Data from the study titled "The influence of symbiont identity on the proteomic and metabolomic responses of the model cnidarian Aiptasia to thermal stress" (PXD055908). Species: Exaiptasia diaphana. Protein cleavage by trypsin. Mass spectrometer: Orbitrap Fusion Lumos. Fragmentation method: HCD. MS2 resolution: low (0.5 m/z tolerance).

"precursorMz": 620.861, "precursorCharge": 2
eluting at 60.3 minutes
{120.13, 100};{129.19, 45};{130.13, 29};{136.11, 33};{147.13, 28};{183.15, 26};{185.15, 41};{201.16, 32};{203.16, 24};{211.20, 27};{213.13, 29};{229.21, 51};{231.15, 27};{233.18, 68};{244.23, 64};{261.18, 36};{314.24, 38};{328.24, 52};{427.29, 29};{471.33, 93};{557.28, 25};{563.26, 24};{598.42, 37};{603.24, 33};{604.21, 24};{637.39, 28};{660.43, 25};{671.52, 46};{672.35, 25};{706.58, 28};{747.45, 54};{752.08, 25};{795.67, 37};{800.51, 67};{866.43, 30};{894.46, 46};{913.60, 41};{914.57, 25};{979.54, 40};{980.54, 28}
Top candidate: IDVLESLPNLK [90%]; or IDVLESLPLNK [10%]
The order of two neighbouring residues is in doubt.
Modifications: none | Calculated mass: 1239.7075 Da | Explained intensity: 34% | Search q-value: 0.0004 | From protein: Glutathione S-transferase (A0A913XKE0) | Protein's organism: Exaiptasia diaphana | Observed mass: 1239.707 Da | Residues the ladder does not order: I1-D2, S6-L7, P8-L10
Interpreted peaks under the best match: y(1)-H2O 129.19, y(1) 147.13, a(2) 201.16, b(2)-H2O 211.20, b(2) 229.21, b(3) 328.24, y(4) 471.33, y(6) 671.52, y(6) 13C 672.35, y(7) 800.51, y(8) 913.60, y(8) 13C 914.57